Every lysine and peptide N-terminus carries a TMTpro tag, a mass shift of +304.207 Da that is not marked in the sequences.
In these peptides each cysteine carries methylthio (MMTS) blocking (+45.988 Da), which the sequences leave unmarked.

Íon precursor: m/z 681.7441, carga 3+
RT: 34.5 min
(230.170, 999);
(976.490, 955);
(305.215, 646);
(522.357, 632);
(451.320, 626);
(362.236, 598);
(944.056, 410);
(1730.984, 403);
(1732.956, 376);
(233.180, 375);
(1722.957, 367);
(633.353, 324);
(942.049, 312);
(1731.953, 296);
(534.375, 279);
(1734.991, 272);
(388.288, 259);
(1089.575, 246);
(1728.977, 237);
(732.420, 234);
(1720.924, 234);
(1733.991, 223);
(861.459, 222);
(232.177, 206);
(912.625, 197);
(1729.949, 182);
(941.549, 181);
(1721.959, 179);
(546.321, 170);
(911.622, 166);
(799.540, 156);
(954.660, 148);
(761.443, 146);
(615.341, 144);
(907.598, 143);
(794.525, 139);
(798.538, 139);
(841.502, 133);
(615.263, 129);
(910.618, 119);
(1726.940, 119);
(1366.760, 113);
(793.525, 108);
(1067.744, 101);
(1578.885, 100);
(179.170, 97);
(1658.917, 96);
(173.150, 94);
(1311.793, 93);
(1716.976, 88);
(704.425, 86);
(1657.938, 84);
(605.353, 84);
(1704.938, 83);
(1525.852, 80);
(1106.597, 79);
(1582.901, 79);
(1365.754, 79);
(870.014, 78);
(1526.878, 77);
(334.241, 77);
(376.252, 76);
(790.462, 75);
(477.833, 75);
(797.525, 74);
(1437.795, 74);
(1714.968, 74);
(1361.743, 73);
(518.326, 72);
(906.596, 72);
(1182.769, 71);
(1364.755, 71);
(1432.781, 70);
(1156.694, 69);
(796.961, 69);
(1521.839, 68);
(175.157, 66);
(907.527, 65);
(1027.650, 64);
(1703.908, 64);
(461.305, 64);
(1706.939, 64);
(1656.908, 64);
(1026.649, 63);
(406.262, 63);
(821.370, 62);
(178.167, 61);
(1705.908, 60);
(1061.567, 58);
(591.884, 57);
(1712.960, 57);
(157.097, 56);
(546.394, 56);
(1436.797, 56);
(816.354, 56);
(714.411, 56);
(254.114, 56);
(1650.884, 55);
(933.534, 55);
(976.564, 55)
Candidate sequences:
- GPSSVEDIKAK (prob. 0.99)
Modified residues: only the fixed ones
Formula: C72[13C]21H158N16[15N]6O27
Calculated mass: 2042.2193 Da
Share of listed intensity explained: 38%
Bond coverage: 9 of 10
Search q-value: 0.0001
Taxon: Homo sapiens
Precursor neutral mass: 2042.210 Da
Peak annotations:
305.215 → intact tag
334.241 → a1
362.236 → b1
451.320 → y1
477.833 → y3^2+
518.326 → a3
522.357 → y2
534.375 → y4^2+
546.321 → b3
591.884 → y5^2+
615.263 → internal PSSVED
615.341 → b4-H2O
633.353 → b4
704.425 → a5
714.411 → b5-H2O
732.420 → b5
761.443 → b9^2+
790.462 → internal EDIK
796.961 → b10^2+
841.502 → y10^2+
861.459 → b6
954.660 → y3
976.490 → b7
1067.744 → y4
1089.575 → b8
1182.769 → y5

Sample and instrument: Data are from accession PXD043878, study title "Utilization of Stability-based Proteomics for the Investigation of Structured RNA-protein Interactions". Species: Homo sapiens. Digestion protease: trypsin. The spectra come from Orbitrap Exploris 480, and fragmentation was by HCD.